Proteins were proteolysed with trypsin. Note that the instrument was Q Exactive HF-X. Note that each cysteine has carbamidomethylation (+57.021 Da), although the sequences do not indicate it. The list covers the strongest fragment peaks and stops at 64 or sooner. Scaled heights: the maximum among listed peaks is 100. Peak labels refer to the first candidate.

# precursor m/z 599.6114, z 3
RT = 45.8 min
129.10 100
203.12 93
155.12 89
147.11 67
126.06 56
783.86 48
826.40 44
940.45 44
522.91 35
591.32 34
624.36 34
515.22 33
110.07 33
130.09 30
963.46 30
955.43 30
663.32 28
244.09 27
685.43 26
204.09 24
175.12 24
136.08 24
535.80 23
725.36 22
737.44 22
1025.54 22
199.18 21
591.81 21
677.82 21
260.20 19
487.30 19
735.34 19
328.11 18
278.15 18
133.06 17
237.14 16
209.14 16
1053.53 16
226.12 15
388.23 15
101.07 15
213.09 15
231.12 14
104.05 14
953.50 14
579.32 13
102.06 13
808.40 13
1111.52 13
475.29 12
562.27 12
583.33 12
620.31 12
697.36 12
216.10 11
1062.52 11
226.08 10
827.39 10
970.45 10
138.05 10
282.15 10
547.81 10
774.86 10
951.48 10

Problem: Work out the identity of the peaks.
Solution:
y1 147.11
y2 278.15
y5 579.32
y8 951.48
y9 1111.52
y10 2+ 620.31
y11 2+ 677.82
y12 2+ 735.34
y13 2+ 783.86
y13 3+ 522.91
b2 231.12
y1-H2O 129.10
y1-NH3 130.09
y13-H2O 2+ 774.86
a2 203.12
int(PDD) 328.11
imm E 102.06
imm M 104.05

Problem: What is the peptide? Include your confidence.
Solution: {"VMPDDKCEDKTSLMK": "99%"}
Apparently also in the isolation window: ENRDPITNLK, 2+, precursor 600.32. Ions: b2 244.09, y2 260.20, y4 475.29, b4 515.22, y6 685.43, b6 725.36, b8 940.45, b9 1053.53